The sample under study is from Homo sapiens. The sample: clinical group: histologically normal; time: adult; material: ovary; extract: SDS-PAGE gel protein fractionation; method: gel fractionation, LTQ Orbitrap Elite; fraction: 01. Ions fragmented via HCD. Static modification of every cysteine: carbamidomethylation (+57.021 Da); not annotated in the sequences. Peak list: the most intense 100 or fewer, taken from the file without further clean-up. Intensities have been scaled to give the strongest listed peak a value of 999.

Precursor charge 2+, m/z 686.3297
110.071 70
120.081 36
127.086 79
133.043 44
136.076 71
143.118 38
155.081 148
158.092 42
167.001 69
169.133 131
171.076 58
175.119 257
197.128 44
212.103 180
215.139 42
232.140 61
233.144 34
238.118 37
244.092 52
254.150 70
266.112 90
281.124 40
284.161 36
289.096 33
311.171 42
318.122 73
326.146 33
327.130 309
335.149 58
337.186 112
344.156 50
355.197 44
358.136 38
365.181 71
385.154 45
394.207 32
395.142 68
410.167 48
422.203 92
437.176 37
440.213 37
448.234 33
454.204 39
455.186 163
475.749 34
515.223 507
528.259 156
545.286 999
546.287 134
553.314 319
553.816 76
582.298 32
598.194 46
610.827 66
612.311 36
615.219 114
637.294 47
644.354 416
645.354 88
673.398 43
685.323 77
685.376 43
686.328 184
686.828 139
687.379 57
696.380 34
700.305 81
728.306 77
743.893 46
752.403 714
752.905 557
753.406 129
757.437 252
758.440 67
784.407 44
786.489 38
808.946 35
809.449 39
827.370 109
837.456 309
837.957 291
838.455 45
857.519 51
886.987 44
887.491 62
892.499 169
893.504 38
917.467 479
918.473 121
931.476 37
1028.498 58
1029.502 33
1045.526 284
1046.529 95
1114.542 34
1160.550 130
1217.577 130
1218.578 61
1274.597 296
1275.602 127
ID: PGGN(+0.98)QCIVPICR 0.99
Modified residues: deamidation on N4; Calculated monoisotopic mass: 1370.6435 Da; Stretches of unproven order: none
Annotation: 127.086 a2; 133.043 immonium C(cam); 155.081 b2; 158.092 y1-NH3; 169.133 internal-VP-CO; 175.119 y1; 197.128 internal-VP; 212.103 b3; 244.092 internal-N(+0.98)Q; 289.096 internal-QC; 318.122 y2-NH3; 327.130 b4; 335.149 y2; 358.136 internal-GGN(+0.98)Q; 437.176 b5-H2O; 448.234 y3; 455.186 b5; 528.259 y4-NH3; 545.286 y4; 546.287 y4 isotope; 598.194 b6-NH3; 615.219 b6; 644.354 y5; 645.354 y5 isotope; 686.328 precursor 2+; 686.828 precursor 2+ isotope; 700.305 a7; 728.306 b7; 757.437 y6; 758.440 y6 isotope; 827.370 b8; 917.467 y7; 918.473 y7 isotope; 1028.498 y8-NH3; 1029.502 y8-NH3 isotope; 1045.526 y8; 1046.529 y8 isotope; 1160.550 y9; 1217.577 y10; 1218.578 y10 isotope; 1274.597 y11; 1275.602 y11 isotope